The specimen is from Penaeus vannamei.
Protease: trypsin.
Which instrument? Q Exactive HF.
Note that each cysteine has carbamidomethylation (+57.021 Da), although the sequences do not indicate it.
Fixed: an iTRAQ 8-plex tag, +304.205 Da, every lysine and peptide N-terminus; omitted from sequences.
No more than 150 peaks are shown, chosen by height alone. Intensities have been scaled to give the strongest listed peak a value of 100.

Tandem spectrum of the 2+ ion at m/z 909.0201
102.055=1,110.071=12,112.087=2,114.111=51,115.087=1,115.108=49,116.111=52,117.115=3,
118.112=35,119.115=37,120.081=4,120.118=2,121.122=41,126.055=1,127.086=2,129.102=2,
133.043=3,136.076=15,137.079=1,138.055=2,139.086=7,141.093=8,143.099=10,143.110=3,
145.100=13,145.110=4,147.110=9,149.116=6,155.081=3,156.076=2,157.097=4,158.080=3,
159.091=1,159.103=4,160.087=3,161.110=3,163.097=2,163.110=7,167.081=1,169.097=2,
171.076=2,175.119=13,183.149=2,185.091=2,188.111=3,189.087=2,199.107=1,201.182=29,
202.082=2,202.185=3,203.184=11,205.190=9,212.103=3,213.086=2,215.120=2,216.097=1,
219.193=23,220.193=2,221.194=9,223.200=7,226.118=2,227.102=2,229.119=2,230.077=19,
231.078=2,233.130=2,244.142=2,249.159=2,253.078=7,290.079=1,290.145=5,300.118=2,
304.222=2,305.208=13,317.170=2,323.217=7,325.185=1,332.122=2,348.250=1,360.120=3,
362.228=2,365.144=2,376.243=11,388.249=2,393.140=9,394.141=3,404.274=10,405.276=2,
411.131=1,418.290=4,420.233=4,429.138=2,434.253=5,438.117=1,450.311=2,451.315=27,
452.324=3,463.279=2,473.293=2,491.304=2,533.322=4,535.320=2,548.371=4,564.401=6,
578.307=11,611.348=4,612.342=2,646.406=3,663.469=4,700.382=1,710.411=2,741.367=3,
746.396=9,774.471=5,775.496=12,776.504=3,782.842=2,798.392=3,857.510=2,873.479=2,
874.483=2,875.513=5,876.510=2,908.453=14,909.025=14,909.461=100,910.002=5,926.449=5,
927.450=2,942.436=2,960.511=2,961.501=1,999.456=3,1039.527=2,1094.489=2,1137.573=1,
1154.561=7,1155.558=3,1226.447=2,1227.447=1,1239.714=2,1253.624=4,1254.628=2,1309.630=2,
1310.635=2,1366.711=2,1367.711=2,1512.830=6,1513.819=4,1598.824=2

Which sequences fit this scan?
{"ASDYGQLDVIK": 0.99}

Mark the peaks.
114.111 [reporter]; 115.108 [reporter]; 116.111 [reporter]; 117.115 [reporter]; 118.112 [reporter]; 119.115 [reporter]; 120.118 [reporter]; 121.122 [reporter]; 136.076 [immonium Y]; 137.079 [immonium Y iso1]; 348.250 [a1]; 376.243 [b1]; 451.315 [y1]; 463.279 [b2]; 564.401 [y2]; 578.307 [b3]; 663.469 [y3]; 741.367 [b4]; 798.392 [b5]; 926.449 [b6]; 927.450 [b6 iso1]; 1039.527 [b7]; 1154.561 [b8]; 1155.558 [b8 iso1]; 1239.714 [y8]; 1253.624 [b9]; 1254.628 [b9 iso1]; 1366.711 [b10]; 1367.711 [b10 iso1]

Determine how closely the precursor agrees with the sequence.
The m/z should be 909.0169 in theory, so the error is +3.6 ppm.

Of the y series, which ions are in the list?
y1, y2, y3 and y8.